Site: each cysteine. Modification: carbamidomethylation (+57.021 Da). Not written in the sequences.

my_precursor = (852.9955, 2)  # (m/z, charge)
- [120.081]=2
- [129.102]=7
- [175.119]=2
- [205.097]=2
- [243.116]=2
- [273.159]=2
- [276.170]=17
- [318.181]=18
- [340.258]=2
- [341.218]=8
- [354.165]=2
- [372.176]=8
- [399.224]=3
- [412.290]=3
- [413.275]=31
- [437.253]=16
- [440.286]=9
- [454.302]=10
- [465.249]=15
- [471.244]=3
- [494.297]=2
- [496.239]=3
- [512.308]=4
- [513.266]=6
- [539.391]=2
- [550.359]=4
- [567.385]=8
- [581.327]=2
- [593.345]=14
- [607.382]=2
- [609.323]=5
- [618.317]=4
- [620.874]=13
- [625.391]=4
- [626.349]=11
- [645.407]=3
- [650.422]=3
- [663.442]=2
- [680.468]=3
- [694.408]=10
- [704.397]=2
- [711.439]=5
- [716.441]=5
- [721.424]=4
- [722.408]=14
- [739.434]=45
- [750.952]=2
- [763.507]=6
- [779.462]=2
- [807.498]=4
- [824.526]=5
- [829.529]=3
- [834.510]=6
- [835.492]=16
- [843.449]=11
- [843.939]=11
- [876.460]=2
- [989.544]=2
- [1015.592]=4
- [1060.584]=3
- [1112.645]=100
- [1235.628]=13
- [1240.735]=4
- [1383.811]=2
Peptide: FGLFKPGEIAPLLFR (near certain)
Elemental formula: C85H129N19O18; Explained intensity: 42%; Stretches of unproven order: G7-E8, P11-L13
Marked peaks:
- y1, 175.119
- y5, 645.407
- y6, 716.441
- y7, 829.529
- y9, 1015.592
- y10, 1112.645
- y11, 1240.735
- y11^2, 620.874
- y12^2, 694.408
- y13^2, 750.952
- y14^2, 779.462
- b2, 205.097
- b3, 318.181
- b4, 465.249
- b5, 593.345
- b8, 876.460
- b9, 989.544
- b10, 1060.584
- b13, 1383.811
- a4, 437.253
- immonium F, 120.081

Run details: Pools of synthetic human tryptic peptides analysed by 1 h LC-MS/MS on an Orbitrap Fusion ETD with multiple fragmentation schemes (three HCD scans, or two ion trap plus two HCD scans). The sample: run type: standard. Fragmentation | HCD. Source: synthetic peptides.